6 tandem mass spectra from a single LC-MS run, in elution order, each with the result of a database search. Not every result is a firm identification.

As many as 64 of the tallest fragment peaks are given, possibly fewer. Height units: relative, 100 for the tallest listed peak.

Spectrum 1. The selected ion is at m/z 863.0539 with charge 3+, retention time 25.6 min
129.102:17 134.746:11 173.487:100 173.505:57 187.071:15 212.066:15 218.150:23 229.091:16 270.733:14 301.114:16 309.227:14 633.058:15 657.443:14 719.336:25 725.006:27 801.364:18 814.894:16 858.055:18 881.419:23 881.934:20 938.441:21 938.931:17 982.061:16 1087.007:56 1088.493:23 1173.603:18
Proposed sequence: DANNPAEN(deam)GDAKTDQAQKAEGAGDAK (55%)
Identified fragments: 129.102 y1-H2O | 187.071 b2 | 218.150 y2 | 301.114 b3 | 938.441 y19(2+) | 1087.007 y22(2+) | 1173.603 y12

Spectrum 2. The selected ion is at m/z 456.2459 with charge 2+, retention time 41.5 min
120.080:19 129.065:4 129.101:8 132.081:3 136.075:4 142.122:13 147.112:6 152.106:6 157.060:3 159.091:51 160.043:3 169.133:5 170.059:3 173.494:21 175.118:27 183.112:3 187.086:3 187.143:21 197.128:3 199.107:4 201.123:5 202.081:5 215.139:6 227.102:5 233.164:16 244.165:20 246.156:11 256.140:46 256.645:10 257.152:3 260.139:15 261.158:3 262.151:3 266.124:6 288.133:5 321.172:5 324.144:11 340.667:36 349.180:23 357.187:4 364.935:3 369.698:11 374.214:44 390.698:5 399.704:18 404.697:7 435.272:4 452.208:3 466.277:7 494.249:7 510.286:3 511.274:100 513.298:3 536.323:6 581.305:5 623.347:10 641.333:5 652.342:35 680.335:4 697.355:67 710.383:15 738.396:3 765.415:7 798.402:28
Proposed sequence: LTWHQAR (99%)
PTMs: none | Monoisotopic mass: 910.4773 Da | From protein: Macrophage mannose receptor 1 (Mrc1, Q61830) | Protein positions: 238-244 | Stretches of unproven order: none
Identified fragments: 159.091 Imm-W | 175.118 y1 | 187.143 a2 | 197.128 b2-H2O | 215.139 b2 | 246.156 y2 | 256.140 y4(2+) | 260.139 int(TW-CO) | 266.124 int(HQ) | 288.133 int(TW) | 324.144 int(WH) | 340.667 y5-NH3(2+) | 349.180 y5(2+) | 357.187 y3-NH3 | 374.214 y3 | 390.698 y6-H2O(2+) | 399.704 y6(2+) | 452.208 int(WHQ) | 494.249 y4-NH3 | 511.274 y4 | 680.335 y5-NH3 | 697.355 y5 | 798.402 y6

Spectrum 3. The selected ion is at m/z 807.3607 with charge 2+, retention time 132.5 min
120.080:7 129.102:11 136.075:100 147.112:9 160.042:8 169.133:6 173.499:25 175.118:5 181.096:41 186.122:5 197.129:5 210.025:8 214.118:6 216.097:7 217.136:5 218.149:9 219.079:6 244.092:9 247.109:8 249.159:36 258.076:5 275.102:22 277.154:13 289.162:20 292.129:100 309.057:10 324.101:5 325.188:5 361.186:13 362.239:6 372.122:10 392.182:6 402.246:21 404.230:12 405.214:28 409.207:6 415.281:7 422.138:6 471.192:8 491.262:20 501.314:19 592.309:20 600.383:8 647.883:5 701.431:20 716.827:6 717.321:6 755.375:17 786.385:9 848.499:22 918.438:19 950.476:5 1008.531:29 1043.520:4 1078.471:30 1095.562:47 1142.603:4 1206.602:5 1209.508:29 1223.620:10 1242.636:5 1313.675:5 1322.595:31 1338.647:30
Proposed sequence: YQLMC(cam)YYTSWAK (99%)
PTMs: carbamidomethylation on C5 | Monoisotopic mass: 1612.7054 Da | Stretches of unproven order: Y1-Q2
Identified fragments: 129.102 y1-H2O | 136.075 Imm-Y | 147.112 y1 | 218.149 y2 | 275.102 b2-NH3 | 292.129 b2 | 324.101 int(C(cam)Y) | 404.230 y3 | 405.214 b3 | 491.262 y4 | 592.309 y5 | 716.827 y11-H2O(2+) | 717.321 y11-NH3(2+) | 755.375 y6 | 918.438 y7 | 1078.471 y8 | 1209.508 y9 | 1322.595 y10

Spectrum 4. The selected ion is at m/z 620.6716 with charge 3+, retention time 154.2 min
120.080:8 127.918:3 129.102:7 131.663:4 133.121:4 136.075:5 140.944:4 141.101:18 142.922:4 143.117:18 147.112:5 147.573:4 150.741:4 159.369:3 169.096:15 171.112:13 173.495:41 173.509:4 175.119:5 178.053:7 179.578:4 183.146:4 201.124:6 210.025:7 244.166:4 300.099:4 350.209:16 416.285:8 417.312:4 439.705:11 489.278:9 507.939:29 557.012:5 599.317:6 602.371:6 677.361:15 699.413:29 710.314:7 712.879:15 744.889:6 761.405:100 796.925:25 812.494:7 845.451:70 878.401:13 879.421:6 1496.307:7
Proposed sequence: VAPAPAGVFTDIPISNIR + a sodium ion in place of a proton (+21.982 Da) (site open) (90%)
From protein: Dihydrolipoyllysine-residue acetyltransferase component of pyruvate dehydrogenase complex, mitochondrial (Dlat, Q8BMF4) | Protein positions: 407-424
Identified fragments: 120.080 Imm-F | 141.101 int(AP-CO) | 143.117 a2 | 169.096 int(AP) | 171.112 b2 | 175.119 y1 | 201.124 int(IS) | 350.209 y6(2+) | 489.278 y4 | 599.317 y10(2+) | 677.361 y12(2+) | 699.413 y6 | 712.879 y13(2+) | 761.405 y14(2+) | 796.925 y15(2+) | 812.494 y7 | 845.451 y16(2+)

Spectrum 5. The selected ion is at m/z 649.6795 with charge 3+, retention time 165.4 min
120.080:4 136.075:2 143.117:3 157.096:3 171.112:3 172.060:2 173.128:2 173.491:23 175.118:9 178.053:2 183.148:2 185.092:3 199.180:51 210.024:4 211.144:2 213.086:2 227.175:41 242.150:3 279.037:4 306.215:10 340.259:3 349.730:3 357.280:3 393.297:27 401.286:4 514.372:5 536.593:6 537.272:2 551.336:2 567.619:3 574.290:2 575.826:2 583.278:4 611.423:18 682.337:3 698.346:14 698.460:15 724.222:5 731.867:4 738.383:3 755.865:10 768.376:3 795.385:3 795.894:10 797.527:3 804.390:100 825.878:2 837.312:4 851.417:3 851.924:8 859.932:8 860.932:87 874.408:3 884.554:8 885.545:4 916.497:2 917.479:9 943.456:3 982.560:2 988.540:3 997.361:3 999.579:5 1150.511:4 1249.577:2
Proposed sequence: LILPDC(cam)VDDSVSPIILR, carrying a sodium ion in place of a proton (+21.982 Da) at an undetermined site (90%)
Identified fragments: 157.096 int(SP-CO) | 175.118 y1 | 183.148 int(LP-CO) | 185.092 int(SP) | 199.180 a2 | 211.144 int(LP) | 213.086 int(PD) | 227.175 b2 | 306.215 y5(2+) | 340.259 b3 | 349.730 y6(2+) | 401.286 y3 | 514.372 y4 | 536.593 y14(3+) | 574.290 y15(3+) | 611.423 y5 | 698.346 y12(2+) | 698.460 y6 | 724.222 int(PDC(cam)VD(na)D) | 755.865 y13(2+) | 795.385 y14-H2O(2+) | 797.527 y7 | 804.390 y14(2+) | 851.924 y15-H2O(2+) | 860.932 y15(2+) | 884.554 y8 | 917.479 y16(2+) | 982.560 y9-NH3 | 999.579 y9 | 1150.511 b10 | 1249.577 b11

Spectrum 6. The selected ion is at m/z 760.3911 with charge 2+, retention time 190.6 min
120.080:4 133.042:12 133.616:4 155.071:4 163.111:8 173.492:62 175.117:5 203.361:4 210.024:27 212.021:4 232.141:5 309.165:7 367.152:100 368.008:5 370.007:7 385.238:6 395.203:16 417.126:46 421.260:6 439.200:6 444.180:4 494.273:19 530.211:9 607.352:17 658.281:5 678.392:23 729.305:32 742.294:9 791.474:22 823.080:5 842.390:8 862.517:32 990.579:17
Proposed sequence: C(pyrocam)LC(cam)LQALAIVYGR (75%)
Identified fragments: 133.042 Imm-C(cam) | 175.117 y1 | 232.141 y2 | 395.203 y3 | 417.126 b3 | 494.273 y4 | 530.211 b4 | 607.352 y5 | 678.392 y6 | 729.305 b6 | 791.474 y7 | 842.390 b7 | 862.517 y8 | 990.579 y9

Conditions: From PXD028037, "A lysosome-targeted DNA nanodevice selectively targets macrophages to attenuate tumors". Organism: Mus musculus. The study asks why tumor-associated macrophages cross-present antigens poorly, linking this to hyperactive lysosomal cysteine protease activity, and tests a lysosome-targeted DNA nanodevice (E64-DNA) that inhibits these proteases in mouse tumor models. Proteomics compared whole-cell lysates of M1 and M2 bone marrow-derived macrophages and sorted M1-like and M2-like tumor-associated macrophages. Digestion was done with trypsin. The instrument in this experiment was Orbitrap Fusion Lumos; ions were fragmented by HCD.